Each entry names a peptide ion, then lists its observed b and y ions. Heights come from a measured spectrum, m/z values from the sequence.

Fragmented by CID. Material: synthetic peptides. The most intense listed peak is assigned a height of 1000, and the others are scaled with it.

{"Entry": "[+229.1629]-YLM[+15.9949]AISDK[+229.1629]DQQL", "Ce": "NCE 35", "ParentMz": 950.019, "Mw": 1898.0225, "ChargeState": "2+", "ms2": [[388.219, 10, "y3"], [393.234, 130, "b1"], [506.318, 150, "b2"], [588.327, 20, "y8++"], [653.353, 80, "b3"], [697.363, 20, "y10++"], [698.899, 50, "b8++"], [724.390, 600, "b4"], [756.413, 1000, "b9++"], [820.442, 190, "b10++"], [837.474, 170, "b5"], [860.504, 630, "y5"], [884.471, 370, "b11++"], [924.506, 40, "b6"], [975.531, 310, "y6"], [1039.533, 360, "b7"], [1062.563, 360, "y7"], [1175.647, 140, "y8"], [1246.684, 150, "y9"], [1393.719, 70, "y10"], [1506.803, 60, "y11"], [1511.818, 30, "b9"]]}

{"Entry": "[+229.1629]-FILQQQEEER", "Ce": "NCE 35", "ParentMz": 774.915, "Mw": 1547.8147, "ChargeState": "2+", "ms2": [[304.162, 350, "y2"], [377.239, 600, "b1"], [433.204, 250, "y3"], [473.715, 20, "y7++"], [490.323, 730, "b2"], [562.247, 90, "y4"], [586.799, 10, "y9++"], [603.407, 700, "b3"], [690.305, 140, "y5"], [731.465, 560, "b4"], [818.364, 220, "y6"], [859.524, 350, "b5"], [946.422, 430, "y7"], [987.582, 290, "b6"], [1059.506, 1000, "y8"], [1116.625, 480, "b7"], [1172.591, 770, "y9"], [1245.668, 650, "b8"], [1374.710, 330, "b9"]]}

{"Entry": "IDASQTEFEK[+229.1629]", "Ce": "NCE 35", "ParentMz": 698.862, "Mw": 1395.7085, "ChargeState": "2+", "ms2": [[229.118, 22, "b2"], [300.155, 45, "b3"], [376.276, 1000, "y1"], [387.187, 79, "b4"], [441.742, 22, "y5++"], [505.318, 629, "y2"], [515.246, 214, "b5"], [549.287, 101, "y7++"], [584.806, 315, "y8++"], [616.294, 157, "b6"], [642.319, 169, "y9++"], [652.387, 888, "y3"], [745.336, 247, "b7"], [781.429, 540, "y4"], [882.477, 697, "y5"], [892.405, 112, "b8"], [1010.536, 112, "y6"], [1021.447, 281, "b9"], [1097.568, 124, "y7"], [1168.605, 169, "y8"]]}